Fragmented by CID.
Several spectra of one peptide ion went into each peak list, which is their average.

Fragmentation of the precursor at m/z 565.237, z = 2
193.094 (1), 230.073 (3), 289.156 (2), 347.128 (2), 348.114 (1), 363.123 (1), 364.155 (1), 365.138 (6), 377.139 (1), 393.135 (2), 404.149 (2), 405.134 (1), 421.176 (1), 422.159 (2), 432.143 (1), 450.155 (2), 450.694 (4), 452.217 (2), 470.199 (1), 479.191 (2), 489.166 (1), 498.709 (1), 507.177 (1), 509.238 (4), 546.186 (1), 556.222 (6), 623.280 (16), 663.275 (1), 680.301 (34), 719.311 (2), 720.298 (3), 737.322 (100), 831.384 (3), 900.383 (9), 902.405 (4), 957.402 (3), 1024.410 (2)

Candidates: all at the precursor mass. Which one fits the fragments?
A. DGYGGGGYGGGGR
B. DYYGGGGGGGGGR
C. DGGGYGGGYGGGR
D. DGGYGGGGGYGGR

D = DGGYGGGGGYGGR. Count the b and y ions that match: 8 for A, 2 for B, 10 for C and 13 for D.

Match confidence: near certain
Marked peaks: 289.16 [y3] | 452.22 [y4] | 509.24 [y5] | 623.28 [y7] | 680.30 [y8] | 737.32 [y9] | 900.38 [y10] | 450.69 [y10++] | 957.40 [y11] | 230.07 [b3] | 393.14 [b4] | 450.16 [b5] | 507.18 [b6] | 663.28 [y8-NH3] | 720.30 [y9-NH3] | 432.14 [b5-H2O] | 489.17 [b6-H2O] | 546.19 [b7-H2O] | 365.14 [a4] | 422.16 [a5] | 556.22 [p-H2O++]